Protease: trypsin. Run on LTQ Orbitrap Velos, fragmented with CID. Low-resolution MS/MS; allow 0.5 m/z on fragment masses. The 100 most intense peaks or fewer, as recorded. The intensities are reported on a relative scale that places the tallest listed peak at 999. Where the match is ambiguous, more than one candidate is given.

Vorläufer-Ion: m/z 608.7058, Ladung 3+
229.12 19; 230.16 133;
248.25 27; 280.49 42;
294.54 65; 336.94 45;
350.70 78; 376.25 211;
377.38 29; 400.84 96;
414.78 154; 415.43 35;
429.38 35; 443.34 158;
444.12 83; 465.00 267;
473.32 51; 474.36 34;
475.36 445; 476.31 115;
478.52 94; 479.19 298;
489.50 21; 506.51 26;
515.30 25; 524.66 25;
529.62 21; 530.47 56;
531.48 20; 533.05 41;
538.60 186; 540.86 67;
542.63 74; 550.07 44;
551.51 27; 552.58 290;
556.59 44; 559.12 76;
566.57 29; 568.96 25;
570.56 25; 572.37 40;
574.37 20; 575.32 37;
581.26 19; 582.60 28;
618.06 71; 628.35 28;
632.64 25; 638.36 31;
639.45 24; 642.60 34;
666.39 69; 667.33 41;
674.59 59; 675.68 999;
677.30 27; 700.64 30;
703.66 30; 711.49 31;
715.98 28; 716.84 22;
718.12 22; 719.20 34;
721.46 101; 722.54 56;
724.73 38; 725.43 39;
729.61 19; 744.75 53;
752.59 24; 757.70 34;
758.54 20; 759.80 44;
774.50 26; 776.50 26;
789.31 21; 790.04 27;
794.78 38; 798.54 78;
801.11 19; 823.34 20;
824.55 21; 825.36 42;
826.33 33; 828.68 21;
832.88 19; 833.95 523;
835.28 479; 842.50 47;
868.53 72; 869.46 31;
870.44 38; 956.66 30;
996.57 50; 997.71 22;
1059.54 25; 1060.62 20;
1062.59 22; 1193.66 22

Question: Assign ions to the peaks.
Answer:
- 376.25: y1
- 377.38: y1 M+1
- 414.78: b3++
- 443.34: b4++
- 475.36: y2
- 476.31: y2 M+1
- 479.19: b5++
- 552.58: b6++
- 675.68: b8++
- 700.64: b2
- 721.46: y4
- 722.54: y4 M+1
- 828.68: b3
- 956.66: b5
- 996.57: y7
- 997.71: y7 M+1

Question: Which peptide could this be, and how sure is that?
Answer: (tmt)-K(tmt)IQGAFMDVK(tmt)
How sure: almost certain, 99%

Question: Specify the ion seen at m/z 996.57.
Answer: Peak m/z 996.57 -> y7: the last 7 residues (GAFMDVK), charge 1+.

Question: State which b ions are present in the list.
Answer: b2, b3, b4, b5, b6 and b8.

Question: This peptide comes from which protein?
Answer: RING-type domain-containing protein (PECAL_4P23710, A0A8J2WZU0), residues 1026 to 1035.

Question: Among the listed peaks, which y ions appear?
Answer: y1, y2, y4 and y7.